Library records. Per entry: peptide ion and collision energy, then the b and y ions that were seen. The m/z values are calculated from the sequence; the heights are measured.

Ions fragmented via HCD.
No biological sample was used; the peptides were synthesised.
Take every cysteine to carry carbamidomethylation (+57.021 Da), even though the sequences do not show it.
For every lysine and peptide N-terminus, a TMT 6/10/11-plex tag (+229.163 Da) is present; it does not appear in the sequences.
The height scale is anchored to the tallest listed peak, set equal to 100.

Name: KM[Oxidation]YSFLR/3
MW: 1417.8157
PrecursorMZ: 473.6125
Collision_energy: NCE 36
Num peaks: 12
175.119 100 y1
288.203 4 y2
294.218 19 b1²⁺
367.735 6 b2²⁺
435.271 11 y3
449.267 6 b3²⁺
492.783 20 b4²⁺
522.303 11 y4
566.317 18 b5²⁺
622.859 4 b6²⁺
685.367 10 y5
832.402 1 y6

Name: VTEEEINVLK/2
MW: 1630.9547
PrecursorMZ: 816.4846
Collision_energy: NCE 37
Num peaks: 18
329.239 77 b1
376.276 100 y1
430.286 31 b2
489.360 66 y2
559.329 40 b3
588.428 25 y3
688.371 51 b4
702.471 45 y4
815.555 22 y5
817.414 98 b5
930.498 44 b6
944.598 13 y6
1044.541 73 b7
1073.640 13 y7
1143.609 33 b8
1202.683 7 y8
1256.694 12 b9
1303.731 23 y9

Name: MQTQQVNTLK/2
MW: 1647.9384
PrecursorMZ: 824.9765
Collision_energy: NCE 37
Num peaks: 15
361.211 70 b1
376.276 100 y1
489.269 68 b2
489.360 38 y2
590.317 33 b3
590.407 33 y3
704.450 66 y4
718.376 52 b4
803.519 38 y5
846.434 82 b5
931.577 25 y6
945.503 43 b6
1059.545 31 b7
1273.677 12 b9
1288.742 12 y9

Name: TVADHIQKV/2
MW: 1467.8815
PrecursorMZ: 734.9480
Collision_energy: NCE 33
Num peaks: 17
331.218 25 b1
427.276 3 y5²⁺
430.286 25 b2
475.344 21 y2
501.323 16 b3
569.843 5 y8²⁺
603.403 38 y3
616.350 100 b4
676.409 54 b8²⁺
716.487 21 y4
753.409 25 b5
853.546 85 y5
866.493 21 b6
968.573 13 y6
994.552 13 b7
1039.610 19 y7
1138.678 12 y8

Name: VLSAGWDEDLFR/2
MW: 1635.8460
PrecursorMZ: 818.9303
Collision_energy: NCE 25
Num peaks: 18
175.119 30 y1
322.187 7 y2
329.239 79 b1
435.271 100 y3
442.323 47 b2
529.355 21 b3
550.298 18 y4
600.392 17 b4
657.413 10 b5
679.341 55 y5
794.368 3 y6
843.493 7 b6
958.520 27 b7
980.447 2 y7
1195.538 7 y10
1202.589 14 b9
1308.622 5 y11
1315.673 2 b10

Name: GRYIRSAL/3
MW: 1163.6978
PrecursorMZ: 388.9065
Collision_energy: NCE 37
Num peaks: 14
132.102 93 y1
203.139 19 y2
222.150 100 b2²⁺
287.192 33 b1
303.682 30 b3²⁺
360.224 51 b4²⁺
438.274 18 b5²⁺
446.272 81 y4
481.790 7 b6²⁺
517.309 4 b7²⁺
559.356 46 y5
606.356 4 b3
719.440 11 b4
722.420 40 y6

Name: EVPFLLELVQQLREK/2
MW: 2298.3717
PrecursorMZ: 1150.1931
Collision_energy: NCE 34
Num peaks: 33
359.213 93 b1
376.276 8 y1
458.281 100 b2
505.318 4 y2
555.334 5 b3
621.890 3 y8²⁺
661.419 5 y3
686.411 1 y9²⁺
702.402 16 b4
742.954 1 y10²⁺
774.503 5 y4
799.496 2 y11²⁺
815.486 18 b5
898.038 4 b13²⁺
902.562 6 y5
921.556 38 y13²⁺
928.570 11 b6
962.559 6 b14²⁺
971.090 21 y14²⁺
1030.621 12 y6
1057.613 14 b7
1129.689 13 y7
1170.697 7 b8
1242.773 16 y8
1269.766 5 b9
1371.816 16 y9
1397.824 2 b10
1484.900 18 y10
1525.883 1 b11
1597.984 7 y11
1745.052 4 y12
1842.105 64 y13
1941.173 7 y14

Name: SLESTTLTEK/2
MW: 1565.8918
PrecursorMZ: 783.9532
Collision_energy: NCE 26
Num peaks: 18
317.202 51 b1
376.276 99 y1
430.286 46 b2
505.318 37 y2
559.329 100 b3
606.366 65 y3
646.361 32 b4
719.450 41 y4
747.409 34 b5
820.498 43 y5
848.456 36 b6
921.545 32 y6
961.540 39 b7
1008.577 76 y7
1062.588 20 b8
1137.620 38 y8
1191.631 35 b9
1250.704 25 y9

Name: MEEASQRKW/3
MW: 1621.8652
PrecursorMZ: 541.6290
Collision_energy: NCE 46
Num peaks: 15
361.211 34 b1
423.761 4 y4²⁺
490.253 76 b2
502.796 6 y6²⁺
531.266 6 b7²⁺
562.355 37 y2
567.317 5 y7²⁺
619.296 100 b3
631.838 9 y8²⁺
690.333 40 b4
777.365 19 b5
905.424 12 b6
933.547 5 y5
1061.525 6 b7
1133.626 4 y7